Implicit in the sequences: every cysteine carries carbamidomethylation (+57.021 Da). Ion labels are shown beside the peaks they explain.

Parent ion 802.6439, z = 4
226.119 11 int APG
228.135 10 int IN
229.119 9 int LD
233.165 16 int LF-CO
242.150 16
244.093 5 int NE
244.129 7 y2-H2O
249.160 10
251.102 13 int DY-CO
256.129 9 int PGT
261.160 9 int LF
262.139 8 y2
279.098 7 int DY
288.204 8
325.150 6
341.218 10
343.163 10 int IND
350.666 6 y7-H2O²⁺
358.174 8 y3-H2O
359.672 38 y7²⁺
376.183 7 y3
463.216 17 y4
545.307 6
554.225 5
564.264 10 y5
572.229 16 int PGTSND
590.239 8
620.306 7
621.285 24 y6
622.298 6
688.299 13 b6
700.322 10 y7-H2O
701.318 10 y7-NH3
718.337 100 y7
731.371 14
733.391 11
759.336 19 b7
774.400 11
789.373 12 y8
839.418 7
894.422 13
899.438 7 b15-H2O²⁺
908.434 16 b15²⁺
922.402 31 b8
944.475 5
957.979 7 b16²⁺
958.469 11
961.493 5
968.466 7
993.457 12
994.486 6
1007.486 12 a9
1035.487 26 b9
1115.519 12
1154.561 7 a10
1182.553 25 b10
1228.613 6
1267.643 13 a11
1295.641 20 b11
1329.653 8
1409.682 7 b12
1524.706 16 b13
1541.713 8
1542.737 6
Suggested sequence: SSRNNEAYLFINDKYVLLDYAPGTSNDK [near certain, 99%]
Chemical formula: C142H215N37O48; Calculated mass: 3206.5520 Da; Precursor error: -1.7 ppm; Explained intensity: 73%; Bond coverage: 17 of 27; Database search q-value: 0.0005; Order not shown by the fragments: S1-E6, K14-Y15, L17-Y20, D27-K28

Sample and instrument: Enzyme: trypsin. MS/MS fragmentation: HCD.